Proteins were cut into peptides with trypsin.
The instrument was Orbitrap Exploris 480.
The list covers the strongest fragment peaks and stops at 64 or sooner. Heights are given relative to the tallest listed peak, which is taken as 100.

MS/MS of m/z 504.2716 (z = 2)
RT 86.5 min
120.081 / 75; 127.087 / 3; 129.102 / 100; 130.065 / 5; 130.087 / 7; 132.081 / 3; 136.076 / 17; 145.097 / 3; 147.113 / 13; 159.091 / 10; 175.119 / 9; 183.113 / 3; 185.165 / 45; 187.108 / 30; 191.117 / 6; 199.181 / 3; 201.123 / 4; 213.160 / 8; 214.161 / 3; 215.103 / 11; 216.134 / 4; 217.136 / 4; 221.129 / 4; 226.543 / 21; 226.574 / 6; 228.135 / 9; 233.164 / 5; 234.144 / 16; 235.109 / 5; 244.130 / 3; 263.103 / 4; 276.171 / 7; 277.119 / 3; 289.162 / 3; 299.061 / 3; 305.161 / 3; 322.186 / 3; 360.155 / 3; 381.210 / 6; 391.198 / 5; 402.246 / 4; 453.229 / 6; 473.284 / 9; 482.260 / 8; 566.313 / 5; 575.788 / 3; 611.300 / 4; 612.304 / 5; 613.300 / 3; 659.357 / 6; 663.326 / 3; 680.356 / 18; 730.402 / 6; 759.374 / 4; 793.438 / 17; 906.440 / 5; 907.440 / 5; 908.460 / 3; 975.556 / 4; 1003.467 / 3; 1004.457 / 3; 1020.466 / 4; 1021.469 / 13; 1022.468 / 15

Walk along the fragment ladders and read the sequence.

The precursor has m/z 504.2716 and charge 2+, which gives a neutral mass of 1006.529 Da.

Reading the y ions from the C-terminus, with water plus a proton (19.018) as the start:
y1 175.119: +156.101 = R
y2 322.186: +147.067 = F
y3 453.229: +131.043 = M
y4 566.313: +113.084 = L/I
y5 680.356: +114.043 = N
y6 793.438: +113.082 = L/I
Remaining mass between the last y ion and MH+: 214.10 = possibly D + V

Combined: <214.10>LNLMFR. These steps give only the mass of each gap. Read L as L or I.

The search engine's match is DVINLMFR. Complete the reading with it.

The gap of 214.10 is DV, calculated 214.095.
Peptide mass: 1006.527 Da (calculated).

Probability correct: 99%
Peak labels: 120.081 is imm F; 175.119 is y1; 187.108 is a2; 215.103 is b2; 305.161 is y2-NH3; 322.186 is y2; 453.229 is y3; 566.313 is y4; 663.326 is y5-NH3; 680.356 is y5; 793.438 is y6
Apparently also in the isolation window: VIFKDFFETFSK [z=3] - 147.113 is y1; 213.160 is b2; 234.144 is y2; 381.210 is y3; 482.260 is y4; 611.300 is y5; 1020.466 is y8